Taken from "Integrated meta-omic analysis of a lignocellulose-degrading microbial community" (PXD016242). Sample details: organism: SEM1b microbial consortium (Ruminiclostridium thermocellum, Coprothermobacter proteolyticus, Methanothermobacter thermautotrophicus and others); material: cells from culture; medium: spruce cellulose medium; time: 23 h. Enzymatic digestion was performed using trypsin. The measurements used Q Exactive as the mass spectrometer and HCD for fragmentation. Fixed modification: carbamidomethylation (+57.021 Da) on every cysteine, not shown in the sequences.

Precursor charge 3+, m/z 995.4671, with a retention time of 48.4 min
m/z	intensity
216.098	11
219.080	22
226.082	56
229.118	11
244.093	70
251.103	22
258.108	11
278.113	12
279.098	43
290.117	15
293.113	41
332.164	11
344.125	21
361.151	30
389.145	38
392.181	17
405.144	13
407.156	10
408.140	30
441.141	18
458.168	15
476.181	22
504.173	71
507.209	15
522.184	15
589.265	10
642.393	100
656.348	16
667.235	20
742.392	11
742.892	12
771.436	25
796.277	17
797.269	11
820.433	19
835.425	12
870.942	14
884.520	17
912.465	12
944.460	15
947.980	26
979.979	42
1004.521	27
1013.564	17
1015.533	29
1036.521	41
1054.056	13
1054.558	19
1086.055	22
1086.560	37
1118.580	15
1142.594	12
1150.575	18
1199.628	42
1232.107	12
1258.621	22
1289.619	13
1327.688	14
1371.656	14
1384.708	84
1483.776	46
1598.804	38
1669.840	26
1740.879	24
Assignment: ENYDYEVIAM(+15.99)AADVGQGEELEPLREK
Probability correct: 99%
Competing matches: none
Mods: oxidation on M10
Precursor neutral mass: 2983.379 Da
Residues the ladder does not order: E1-N2, G17-E18, P22-K26
Fragment ions:
642.393	y5
1384.708	y12
504.173	b4-18
244.093	b2
226.082	b2-18
1483.776	y13
279.098	int(YD)
979.979	y18^2+
1199.628	y10
1036.521	y19^2+
293.113	int(YE)
389.145	b3-18
1598.804	y14
1086.560	y20^2+ M+1
361.151	int(AM(+15.99)AA)
408.140	int(DYE)
1004.521	y19-64^2+
1669.840	y15
947.980	y18-64^2+
771.436	y6
1740.879	y16
1086.055	y20^2+
251.103	int(YD-28)
219.080	int(AM(+15.99))
667.235	b5-18
1054.558	y20-64^2+ M+1
1150.575	y21^2+
1013.564	y8
392.181	int(YEV)
796.277	b6-18
884.520	y7
290.117	int(AM(+15.99)A)
507.209	int(DYEV)
944.460	y17^2+
522.184	b4
1118.580	y21-64^2+
1327.688	y11
870.942	y16^2+
1289.619	y23^2+
405.144	int(M(+15.99)AAD)
1054.056	y20-64^2+
912.465	y17-64^2+
1232.107	y22^2+
835.425	y15^2+
278.113	int(NY)
742.892	y13^2+ M+1
742.392	y13^2+
216.098	a2
797.269	b6-17
229.118	int(EV)
258.108	int(AAD)
332.164	int(IAM(+15.99))
407.156	b3